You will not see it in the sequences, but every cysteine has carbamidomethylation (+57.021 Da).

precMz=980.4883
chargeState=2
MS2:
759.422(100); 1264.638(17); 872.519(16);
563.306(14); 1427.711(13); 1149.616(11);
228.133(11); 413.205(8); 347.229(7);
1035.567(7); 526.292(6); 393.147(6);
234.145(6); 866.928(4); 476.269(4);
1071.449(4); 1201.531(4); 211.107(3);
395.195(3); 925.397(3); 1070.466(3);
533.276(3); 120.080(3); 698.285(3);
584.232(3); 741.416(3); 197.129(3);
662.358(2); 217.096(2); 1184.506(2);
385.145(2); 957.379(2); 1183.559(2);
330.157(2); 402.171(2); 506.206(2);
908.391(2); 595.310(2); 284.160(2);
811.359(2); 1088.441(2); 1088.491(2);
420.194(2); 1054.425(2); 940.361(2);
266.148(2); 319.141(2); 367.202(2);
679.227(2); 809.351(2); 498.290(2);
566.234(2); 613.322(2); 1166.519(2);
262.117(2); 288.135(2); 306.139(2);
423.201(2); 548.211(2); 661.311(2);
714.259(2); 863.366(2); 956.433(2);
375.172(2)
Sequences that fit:
  INFGTYDNYIPVSELSK (0.99)
Precursor error: -0.3 ppm
Backbone bonds with an ion: 11 of 16
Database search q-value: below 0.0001
Taxon: Sus scrofa
Labelled peaks:
120.080,imm. F
197.129,int. PV
211.107,b2-NH3
228.133,b2
234.145,y2
262.117,int. NF
266.148,int. PVS-H2O
284.160,int. PVS
319.141,int. NFG
347.229,y3
413.205,int. PVSE
476.269,y4
533.276,b5
563.306,y5
613.322,int. PVSELS
741.416,y7-H2O
759.422,y7
811.359,b7
866.928,y15++
872.519,y8
908.391,b8-NH3
925.397,b8
1035.567,y9
1070.466,b9-H2O
1071.449,b9-NH3
1149.616,y10
1183.559,b10-H2O
1184.506,b10-NH3
1201.531,b10
1264.638,y11
1427.711,y12

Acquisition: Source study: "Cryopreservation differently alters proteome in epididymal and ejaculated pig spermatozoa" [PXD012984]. Species: Sus scrofa domesticus. Sample details: material: spermatozoa. Digestion enzyme: trypsin. Recorded on TripleTOF 5600.